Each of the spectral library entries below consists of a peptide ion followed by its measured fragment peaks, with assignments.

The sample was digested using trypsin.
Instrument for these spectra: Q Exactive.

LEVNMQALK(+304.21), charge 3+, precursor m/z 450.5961
101.071 = 31 (immonium Q)
102.055 = 8 (immonium E)
104.053 = 76 (immonium M)
129.066 = 9
129.102 = 9
143.100 = 14
145.109 = 12
147.109 = 8
157.133 = 14
169.097 = 7
183.112 = 7
186.123 = 11 (internal VN-CO)
201.182 = 82
203.183 = 14
205.189 = 12
211.108 = 7
214.118 = 37 (internal VN)
215.138 = 58 (a2)
218.095 = 24 (internal NM-CO)
219.192 = 62
221.193 = 11
223.200 = 10
233.132 = 7
243.133 = 100 (b2)
246.090 = 12 (internal NM)
281.148 = 10
305.208 = 10
313.184 = 7 (internal QAL)
325.150 = 13 (internal EVN-H2O)
342.202 = 23 (b3)
343.162 = 10 (internal EVN)
456.188 = 9
456.243 = 45 (b4)
511.286 = 10
564.400 = 58 (y2)
587.283 = 12 (b5)
635.436 = 29 (y3)
646.394 = 9
Chance of being right: 0.99

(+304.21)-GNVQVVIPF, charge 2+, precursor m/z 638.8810
101.071 = 8 (immonium Q)
110.071 = 4
136.075 = 7
139.087 = 2
143.100 = 2
145.099 = 4
147.110 = 2
166.086 = 2 (y1)
166.101 = 2
201.183 = 7
205.190 = 2
217.133 = 4
219.192 = 6
228.133 = 4 (internal VQ)
259.092 = 4
261.098 = 2
263.138 = 100 (y2)
274.176 = 5
288.174 = 18
296.688 = 5
305.208 = 3 (whole tag)
352.203 = 7
362.227 = 7 (b1)
401.737 = 6
448.279 = 2 (a2)
476.272 = 35 (b2)
547.343 = 10 (a3)
575.341 = 23 (b3)
592.365 = 4
675.401 = 5 (a4)
686.375 = 2 (b4-NH3)
702.398 = 2
703.398 = 65 (b4)
774.470 = 8 (a5)
785.435 = 2 (b5-NH3)
801.471 = 2 (y7)
802.465 = 52 (b5)
873.537 = 2 (a6)
901.535 = 36 (b6)
1014.611 = 6 (b7)
Chance of being right: 0.99